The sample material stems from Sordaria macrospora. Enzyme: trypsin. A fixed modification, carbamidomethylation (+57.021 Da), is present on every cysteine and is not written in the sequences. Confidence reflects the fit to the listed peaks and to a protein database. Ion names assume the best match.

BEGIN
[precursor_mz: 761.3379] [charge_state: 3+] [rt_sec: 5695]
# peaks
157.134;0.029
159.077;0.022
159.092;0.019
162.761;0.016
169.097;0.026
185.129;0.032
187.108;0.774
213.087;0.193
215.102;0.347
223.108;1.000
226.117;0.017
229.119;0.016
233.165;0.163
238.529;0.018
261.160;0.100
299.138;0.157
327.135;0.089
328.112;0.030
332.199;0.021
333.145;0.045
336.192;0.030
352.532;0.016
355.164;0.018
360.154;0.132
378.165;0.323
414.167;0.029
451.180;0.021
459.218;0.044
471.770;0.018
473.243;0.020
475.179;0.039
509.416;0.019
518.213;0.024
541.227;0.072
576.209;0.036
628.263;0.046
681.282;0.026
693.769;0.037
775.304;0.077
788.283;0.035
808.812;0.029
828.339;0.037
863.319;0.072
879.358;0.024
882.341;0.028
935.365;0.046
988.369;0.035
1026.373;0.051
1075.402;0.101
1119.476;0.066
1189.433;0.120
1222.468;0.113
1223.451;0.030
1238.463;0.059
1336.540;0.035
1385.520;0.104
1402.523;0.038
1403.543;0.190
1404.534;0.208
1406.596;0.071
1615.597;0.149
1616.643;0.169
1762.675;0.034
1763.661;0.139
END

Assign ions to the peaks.
internal-IA-CO	157.134
internal-SA	159.077
internal-IA	185.129
a2	187.108
internal-DP	213.087
b2	215.102
y2	223.108
internal-FI-CO	233.165
internal-FI	261.160
internal-YY-CO	299.138
internal-YY	327.135
internal-DPD	328.112
internal-FIA	332.199
y3	336.192
b3-H2O	360.154
b3	378.165
internal-YYS	414.167
internal-YSAE	451.180
internal-DPDF	475.179
b4	541.227
b5	628.263
b6-H2O	681.282
b12-NH3^2	693.769
b7	828.339
b12-H2O	1385.520
b12	1403.543
b14	1615.597
b15	1762.675

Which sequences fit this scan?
{"DVYYSAEGCDKDPDFIAIFG": "99%"}

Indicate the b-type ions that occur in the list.
b2, b3, b4, b5, b7, b12, b14 and b15.

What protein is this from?
Uncharacterized protein (SMACR_05495, A0A8S8ZTU5), residues 185 to 204.

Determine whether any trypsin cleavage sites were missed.
Count: 1. Location: after K11.